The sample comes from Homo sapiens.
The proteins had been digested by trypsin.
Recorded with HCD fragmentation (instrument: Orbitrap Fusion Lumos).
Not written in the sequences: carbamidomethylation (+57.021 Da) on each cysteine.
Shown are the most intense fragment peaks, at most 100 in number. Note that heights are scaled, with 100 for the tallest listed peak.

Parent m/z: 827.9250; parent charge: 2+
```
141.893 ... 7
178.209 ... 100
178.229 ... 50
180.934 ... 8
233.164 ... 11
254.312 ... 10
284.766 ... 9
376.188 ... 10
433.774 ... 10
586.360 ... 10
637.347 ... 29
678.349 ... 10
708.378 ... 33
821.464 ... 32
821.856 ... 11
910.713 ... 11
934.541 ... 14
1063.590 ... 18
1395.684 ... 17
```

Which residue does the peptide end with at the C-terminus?
R = arginine.

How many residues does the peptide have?
13 residues.

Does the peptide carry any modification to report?
Yes. To report: a diglycine remnant of ubiquitin on K12.

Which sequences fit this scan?
1. IFDSEEILAGYK(gg)R 0.99

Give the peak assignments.
mz,ion
233.164,a(2)
376.188,b(3)
637.347,y(4)
708.378,y(5)
821.464,y(6)
934.541,y(7)
1063.590,y(8)

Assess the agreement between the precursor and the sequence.
Calc. m/z 827.9254, error -0.5 ppm.